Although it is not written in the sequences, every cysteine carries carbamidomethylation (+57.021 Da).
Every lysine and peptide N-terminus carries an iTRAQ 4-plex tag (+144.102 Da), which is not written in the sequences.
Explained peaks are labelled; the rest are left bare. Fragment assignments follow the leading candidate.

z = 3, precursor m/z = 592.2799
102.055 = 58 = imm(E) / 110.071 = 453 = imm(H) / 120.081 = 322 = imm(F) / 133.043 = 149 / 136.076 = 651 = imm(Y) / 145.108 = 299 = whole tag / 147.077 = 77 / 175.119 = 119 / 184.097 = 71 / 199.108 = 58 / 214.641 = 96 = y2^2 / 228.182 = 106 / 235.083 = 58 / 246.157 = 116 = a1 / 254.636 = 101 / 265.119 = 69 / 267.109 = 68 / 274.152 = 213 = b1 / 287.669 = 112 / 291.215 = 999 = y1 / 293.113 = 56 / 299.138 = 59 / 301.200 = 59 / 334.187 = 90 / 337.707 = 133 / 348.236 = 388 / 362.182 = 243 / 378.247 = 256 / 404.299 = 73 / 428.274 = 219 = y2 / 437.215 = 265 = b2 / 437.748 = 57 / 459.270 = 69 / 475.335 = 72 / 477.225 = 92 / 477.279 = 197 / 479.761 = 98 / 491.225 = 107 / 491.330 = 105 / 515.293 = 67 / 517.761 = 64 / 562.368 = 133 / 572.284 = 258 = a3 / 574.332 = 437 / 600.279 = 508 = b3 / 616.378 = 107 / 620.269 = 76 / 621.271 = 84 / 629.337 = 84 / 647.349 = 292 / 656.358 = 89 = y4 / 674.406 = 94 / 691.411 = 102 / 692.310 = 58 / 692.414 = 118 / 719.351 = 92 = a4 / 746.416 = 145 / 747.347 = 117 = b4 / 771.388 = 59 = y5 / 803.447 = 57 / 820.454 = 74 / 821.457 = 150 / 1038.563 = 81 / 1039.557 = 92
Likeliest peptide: EYYFQEDNNHK
Confidence: 0.99
Molecular formula: C74[13C]6H111N19[15N]2O25
Error: -1.3 ppm
Backbone bonds with an ion: 8 of 10
Protein match: Membrane metallo-endopeptidase-like 1 (Mmel1, Q9JLI3)
Residues: 248-258

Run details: The sample is from Mus musculus. The sample: material: sperm; itraq mix: Cmtm4 knockout and wild type. Protease used: trypsin. Instrument = Q Exactive.